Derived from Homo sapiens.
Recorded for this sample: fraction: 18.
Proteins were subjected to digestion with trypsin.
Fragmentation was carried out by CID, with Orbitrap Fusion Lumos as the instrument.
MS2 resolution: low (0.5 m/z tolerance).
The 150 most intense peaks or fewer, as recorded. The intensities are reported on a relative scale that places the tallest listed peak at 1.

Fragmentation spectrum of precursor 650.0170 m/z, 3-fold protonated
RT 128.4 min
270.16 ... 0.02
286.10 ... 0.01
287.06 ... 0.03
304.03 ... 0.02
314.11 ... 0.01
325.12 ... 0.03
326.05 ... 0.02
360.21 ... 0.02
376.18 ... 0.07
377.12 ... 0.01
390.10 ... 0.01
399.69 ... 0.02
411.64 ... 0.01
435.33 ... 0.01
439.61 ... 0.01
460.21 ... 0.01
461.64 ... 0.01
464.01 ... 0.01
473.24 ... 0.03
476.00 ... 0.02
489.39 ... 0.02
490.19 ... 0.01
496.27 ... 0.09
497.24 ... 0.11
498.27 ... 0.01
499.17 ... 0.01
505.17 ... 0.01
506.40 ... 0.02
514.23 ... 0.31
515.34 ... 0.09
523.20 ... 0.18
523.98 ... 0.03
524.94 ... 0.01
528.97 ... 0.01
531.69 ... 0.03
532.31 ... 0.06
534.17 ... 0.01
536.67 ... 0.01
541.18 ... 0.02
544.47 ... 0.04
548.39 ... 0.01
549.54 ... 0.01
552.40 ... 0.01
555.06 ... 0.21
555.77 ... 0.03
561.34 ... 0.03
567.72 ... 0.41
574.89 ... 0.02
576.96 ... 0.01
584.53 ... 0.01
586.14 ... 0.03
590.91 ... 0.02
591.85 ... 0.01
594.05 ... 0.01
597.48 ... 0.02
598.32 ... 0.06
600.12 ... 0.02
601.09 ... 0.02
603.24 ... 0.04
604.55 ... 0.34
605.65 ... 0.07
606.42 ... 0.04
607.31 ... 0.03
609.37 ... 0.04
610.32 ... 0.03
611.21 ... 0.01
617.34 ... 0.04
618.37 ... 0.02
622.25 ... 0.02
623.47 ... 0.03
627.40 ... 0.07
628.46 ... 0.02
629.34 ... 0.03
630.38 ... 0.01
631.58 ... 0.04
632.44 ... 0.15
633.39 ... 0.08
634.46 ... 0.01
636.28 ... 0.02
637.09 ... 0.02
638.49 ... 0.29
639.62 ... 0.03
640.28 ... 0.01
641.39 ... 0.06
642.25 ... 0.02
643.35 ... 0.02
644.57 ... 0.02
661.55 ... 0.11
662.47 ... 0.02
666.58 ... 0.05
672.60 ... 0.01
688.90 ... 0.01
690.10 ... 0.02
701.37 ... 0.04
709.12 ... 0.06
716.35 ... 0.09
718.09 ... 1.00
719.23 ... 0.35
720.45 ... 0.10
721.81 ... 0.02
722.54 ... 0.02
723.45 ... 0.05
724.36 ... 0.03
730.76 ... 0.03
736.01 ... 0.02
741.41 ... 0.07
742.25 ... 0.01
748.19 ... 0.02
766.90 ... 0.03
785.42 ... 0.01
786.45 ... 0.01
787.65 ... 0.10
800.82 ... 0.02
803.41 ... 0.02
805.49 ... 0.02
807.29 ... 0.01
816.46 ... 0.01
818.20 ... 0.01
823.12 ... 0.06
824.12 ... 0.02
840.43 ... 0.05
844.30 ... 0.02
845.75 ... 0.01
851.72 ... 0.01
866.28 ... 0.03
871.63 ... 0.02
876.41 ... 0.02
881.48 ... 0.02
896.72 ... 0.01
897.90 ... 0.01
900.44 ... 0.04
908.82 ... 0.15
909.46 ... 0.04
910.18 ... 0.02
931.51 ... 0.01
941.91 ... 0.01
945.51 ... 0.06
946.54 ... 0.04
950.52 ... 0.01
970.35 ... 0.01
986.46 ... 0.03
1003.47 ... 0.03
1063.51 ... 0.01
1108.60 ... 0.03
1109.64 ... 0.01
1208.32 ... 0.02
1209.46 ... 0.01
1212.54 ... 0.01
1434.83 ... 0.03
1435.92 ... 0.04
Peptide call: (tmt)-AFLASPEYVNLPINGN
Conf.: 0.99
Modified residues: a TMT 6/10/11-plex tag on the N-terminus; Molecular formula: C87[13C]4H139N20[15N]O26; Monoisotopic mass: 1947.0305 Da; Mass error: -0.7 ppm; Bond coverage: 9 of 15; Specificity: one end was not made by the enzyme
Peak assignments:
  287.06 y3-NH3
  496.27 y5-H2O
  497.24 y5-NH3
  498.27 y5-NH3+i
  514.23 y5
  515.34 y5+i
  555.06 b8^2
  561.34 b3
  604.55 b9^2
  609.37 y6-H2O
  627.40 y6
  628.46 y6+i
  632.44 b4
  633.39 b4+i
  661.55 b10^2
  701.37 b5-H2O
  718.09 b11^2
  741.41 y7
  742.25 y7+i
  823.12 b13^2
  840.43 y8
  908.82 b15^2
  945.51 b7
  946.54 b7+i
  986.46 y9-NH3
  1003.47 y9
  1108.60 b8
  1109.64 b8+i
  1434.83 b11